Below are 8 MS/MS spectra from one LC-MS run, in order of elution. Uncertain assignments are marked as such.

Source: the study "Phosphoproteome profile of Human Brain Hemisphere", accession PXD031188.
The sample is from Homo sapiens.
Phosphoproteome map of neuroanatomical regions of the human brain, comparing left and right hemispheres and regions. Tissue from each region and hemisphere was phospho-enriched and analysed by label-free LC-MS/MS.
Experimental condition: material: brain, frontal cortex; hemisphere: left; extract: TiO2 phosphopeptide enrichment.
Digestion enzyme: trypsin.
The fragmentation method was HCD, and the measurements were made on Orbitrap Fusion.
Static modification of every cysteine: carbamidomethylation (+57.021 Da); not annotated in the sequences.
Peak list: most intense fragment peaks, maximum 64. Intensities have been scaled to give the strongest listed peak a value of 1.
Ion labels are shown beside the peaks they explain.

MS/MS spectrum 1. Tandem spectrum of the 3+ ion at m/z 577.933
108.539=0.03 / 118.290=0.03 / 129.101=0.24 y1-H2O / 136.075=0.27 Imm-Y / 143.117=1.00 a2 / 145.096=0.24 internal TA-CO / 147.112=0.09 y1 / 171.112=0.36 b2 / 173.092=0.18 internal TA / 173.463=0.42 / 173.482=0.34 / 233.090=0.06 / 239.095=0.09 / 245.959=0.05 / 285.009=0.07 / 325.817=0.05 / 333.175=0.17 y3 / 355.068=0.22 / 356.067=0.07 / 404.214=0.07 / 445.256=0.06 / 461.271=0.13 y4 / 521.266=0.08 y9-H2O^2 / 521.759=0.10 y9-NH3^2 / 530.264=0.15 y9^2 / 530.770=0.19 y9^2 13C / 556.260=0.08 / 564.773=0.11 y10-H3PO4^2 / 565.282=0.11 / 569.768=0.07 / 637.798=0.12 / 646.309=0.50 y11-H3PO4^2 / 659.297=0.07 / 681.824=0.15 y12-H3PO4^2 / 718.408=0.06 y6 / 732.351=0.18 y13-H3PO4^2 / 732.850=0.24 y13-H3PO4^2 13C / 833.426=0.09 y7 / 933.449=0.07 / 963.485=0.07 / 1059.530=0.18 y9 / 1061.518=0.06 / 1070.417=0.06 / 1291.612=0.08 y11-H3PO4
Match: AVTAYS(+79.97)PEDEKKGEK (99%)

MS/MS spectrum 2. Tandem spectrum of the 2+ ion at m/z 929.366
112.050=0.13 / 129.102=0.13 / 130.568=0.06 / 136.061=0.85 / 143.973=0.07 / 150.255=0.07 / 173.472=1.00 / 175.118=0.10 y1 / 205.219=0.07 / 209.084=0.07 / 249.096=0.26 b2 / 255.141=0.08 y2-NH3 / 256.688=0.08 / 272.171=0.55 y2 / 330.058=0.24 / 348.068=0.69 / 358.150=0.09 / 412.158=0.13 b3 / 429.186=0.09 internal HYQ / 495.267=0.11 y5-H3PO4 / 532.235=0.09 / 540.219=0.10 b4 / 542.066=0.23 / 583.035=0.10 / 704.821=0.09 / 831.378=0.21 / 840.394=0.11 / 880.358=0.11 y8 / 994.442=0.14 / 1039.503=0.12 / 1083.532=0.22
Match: (-17.03)-QHYQKET(+79.97)ESAPGS(+79.97)PR (60%); else (-17.03)-QHYQKETES(+79.97)APGS(+79.97)PR (35%)
Too few site-determining ions to place the modification firmly.

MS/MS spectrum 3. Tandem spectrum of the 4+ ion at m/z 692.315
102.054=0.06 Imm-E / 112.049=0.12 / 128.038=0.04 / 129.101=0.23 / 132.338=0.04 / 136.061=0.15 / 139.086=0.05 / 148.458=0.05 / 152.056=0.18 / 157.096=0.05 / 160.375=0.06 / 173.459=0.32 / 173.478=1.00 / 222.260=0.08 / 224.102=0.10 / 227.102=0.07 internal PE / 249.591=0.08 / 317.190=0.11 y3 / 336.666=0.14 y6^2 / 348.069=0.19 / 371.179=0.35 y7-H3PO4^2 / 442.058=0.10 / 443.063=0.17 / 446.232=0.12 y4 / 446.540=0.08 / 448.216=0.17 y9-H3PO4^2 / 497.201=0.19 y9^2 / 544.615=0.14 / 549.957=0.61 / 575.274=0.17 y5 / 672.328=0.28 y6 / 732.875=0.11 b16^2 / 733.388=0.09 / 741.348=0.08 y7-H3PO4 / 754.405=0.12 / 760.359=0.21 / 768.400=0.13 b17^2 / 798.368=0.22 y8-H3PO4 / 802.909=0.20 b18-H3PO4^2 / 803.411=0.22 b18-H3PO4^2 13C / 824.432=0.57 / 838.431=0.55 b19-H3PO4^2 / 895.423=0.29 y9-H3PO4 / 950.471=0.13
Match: KGGALREERPGAAGGGAS(+79.97)APGS(+79.97)PEEAAR (90%)

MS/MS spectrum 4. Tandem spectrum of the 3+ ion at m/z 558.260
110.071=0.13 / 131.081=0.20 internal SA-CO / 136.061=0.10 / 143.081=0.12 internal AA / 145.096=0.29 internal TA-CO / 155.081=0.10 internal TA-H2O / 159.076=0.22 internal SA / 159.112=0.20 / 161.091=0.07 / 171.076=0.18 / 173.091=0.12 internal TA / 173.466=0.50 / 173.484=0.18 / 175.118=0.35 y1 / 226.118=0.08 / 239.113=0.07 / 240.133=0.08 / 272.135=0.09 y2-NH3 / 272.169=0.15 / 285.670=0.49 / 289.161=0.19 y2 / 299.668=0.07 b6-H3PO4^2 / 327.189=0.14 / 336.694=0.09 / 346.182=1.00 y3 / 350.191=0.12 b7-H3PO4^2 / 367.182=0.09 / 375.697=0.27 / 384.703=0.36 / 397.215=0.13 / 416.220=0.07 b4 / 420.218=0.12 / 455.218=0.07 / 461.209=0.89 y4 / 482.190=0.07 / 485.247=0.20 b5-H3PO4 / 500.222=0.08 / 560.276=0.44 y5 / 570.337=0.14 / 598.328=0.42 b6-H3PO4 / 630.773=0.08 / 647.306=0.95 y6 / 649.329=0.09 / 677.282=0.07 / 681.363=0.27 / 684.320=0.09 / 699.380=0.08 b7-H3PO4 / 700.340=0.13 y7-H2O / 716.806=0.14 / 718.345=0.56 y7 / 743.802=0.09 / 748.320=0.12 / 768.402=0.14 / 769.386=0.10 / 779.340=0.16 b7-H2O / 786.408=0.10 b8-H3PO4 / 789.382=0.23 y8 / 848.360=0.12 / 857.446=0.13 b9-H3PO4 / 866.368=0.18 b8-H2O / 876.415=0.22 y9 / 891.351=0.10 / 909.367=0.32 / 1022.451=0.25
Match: SRTAS(+79.97)LTSAASVDGNR (90%); else S(+79.97)RTASLTSAASVDGNR (5%)
Too few site-determining ions to place the modification firmly.

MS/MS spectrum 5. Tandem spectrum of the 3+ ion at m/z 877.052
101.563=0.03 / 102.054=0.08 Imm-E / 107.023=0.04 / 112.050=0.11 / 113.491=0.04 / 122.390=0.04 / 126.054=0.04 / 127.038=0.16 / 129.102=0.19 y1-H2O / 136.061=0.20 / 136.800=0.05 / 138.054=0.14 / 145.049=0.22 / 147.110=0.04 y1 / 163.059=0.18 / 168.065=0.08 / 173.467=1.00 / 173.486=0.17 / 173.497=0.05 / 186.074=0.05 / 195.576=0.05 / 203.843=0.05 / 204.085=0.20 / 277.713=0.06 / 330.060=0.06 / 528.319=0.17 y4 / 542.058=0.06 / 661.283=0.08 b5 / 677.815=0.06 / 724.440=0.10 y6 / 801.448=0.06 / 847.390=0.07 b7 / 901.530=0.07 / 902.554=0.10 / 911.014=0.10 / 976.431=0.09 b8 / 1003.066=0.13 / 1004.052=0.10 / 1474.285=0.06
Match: REPYDSVEESSESENS(+79.97)PVPQRK (50%); else REPYDSVEESSES(+79.97)ENSPVPQRK (15%); else REPYDSVEES(+79.97)SESENSPVPQRK (15%); else REPYDSVEESS(+79.97)ESENSPVPQRK (10%)
Too few site-determining ions to place the modification firmly.

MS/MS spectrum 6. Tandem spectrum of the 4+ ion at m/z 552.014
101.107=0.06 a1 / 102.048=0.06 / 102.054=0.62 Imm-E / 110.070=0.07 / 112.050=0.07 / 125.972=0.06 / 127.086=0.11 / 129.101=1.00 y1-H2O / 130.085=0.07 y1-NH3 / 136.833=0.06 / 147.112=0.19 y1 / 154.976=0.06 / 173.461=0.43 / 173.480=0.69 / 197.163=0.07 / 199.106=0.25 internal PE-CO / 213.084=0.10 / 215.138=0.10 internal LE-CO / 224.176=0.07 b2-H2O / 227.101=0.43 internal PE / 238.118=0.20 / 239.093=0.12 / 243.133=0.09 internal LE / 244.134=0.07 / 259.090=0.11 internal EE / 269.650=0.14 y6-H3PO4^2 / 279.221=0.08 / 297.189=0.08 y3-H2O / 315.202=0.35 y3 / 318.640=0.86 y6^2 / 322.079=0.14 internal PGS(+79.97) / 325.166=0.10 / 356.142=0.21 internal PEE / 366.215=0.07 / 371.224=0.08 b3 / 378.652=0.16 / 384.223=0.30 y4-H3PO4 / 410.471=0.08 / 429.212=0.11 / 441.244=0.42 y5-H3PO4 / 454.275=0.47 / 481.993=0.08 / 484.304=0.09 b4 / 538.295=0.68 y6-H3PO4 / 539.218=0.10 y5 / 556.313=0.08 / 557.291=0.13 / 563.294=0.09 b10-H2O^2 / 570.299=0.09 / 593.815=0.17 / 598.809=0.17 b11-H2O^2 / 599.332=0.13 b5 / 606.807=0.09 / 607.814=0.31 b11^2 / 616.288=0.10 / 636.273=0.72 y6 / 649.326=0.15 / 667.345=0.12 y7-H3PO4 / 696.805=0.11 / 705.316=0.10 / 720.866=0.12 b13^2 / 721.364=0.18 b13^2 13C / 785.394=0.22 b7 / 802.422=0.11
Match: KLELDGEKETAPEEPGS(+79.97)PAK (99%)

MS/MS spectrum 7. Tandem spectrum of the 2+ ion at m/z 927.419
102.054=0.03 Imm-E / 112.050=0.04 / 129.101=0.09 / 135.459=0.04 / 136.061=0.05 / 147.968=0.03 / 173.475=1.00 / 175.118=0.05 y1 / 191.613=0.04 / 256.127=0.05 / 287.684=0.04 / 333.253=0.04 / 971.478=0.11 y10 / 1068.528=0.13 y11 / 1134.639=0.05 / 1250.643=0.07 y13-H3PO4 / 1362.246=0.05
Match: TSETSIS(+79.97)PPGSSIGSPNR (55%)

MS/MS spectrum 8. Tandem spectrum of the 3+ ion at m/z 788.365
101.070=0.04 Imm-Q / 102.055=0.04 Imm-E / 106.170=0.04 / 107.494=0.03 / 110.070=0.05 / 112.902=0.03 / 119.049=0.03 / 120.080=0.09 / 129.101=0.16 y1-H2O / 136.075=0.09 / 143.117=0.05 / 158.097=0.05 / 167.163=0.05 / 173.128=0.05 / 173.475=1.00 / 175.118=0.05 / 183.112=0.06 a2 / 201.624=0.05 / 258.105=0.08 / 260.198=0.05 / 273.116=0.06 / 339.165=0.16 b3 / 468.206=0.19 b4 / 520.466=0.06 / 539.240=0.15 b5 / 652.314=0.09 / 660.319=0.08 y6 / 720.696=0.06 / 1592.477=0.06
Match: (-17.03)-QVQEAIAGISNAAQATS(+79.97)PTDEAK (50%); else (-17.03)-QVQEAIAGISNAAQAT(+79.97)SPTDEAK (5%)
Too few site-determining ions to place the modification firmly.